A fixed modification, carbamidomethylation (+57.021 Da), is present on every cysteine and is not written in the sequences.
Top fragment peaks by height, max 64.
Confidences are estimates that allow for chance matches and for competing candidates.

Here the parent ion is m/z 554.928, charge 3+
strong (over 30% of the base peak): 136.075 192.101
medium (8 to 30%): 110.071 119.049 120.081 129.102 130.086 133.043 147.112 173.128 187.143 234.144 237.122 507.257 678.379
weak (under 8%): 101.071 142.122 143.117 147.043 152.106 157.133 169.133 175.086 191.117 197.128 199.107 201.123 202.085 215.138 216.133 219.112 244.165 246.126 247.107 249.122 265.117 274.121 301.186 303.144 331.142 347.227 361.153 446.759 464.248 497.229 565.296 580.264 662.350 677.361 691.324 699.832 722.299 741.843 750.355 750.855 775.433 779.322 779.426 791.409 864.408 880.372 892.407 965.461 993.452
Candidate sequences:
1) YTYRCQNGLCLSK (confidence 99%)
Mods: only the fixed ones | Chemical formula: C70H111N21O22S2 | Monoisotopic mass: 1661.7654 Da | Intensity explained: 62% | Source protein: Suppressor of tumorigenicity 14 protein homolog (St14, P56677) | Taxon: Mus musculus
Annotated peaks: 147.112 is y1 +K | 234.144 is y2 +S | 347.227 is y3 +L | 507.257 is y4 +C | 677.361 is y6 +GL | 791.409 is y7 +N | 699.832 is y11++ | 750.355 is y12++ +T | 265.117 is b2 +YT | 129.102 is y1-H2O | 130.086 is y1-NH3 | 216.133 is y2-H2O | 691.324 is y11-NH3++ | 741.843 is y12-NH3++ | 247.107 is b2-H2O | 237.122 is a2 | 173.128 is internal-LS-CO | 201.123 is internal-LS | 246.126 is internal-LC-CO | 274.121 is internal-LC | 331.142 is internal-GLC | 361.153 is internal-CLS | 101.071 is imm Q | 133.043 is imm C(cam) | 136.075 is imm Y | 750.855 is y12++ iso1

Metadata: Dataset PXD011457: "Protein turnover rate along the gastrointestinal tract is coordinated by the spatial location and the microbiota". Taxonomy: Mus musculus. Proteins were cut into peptides with trypsin. Note that fragmentation was by HCD.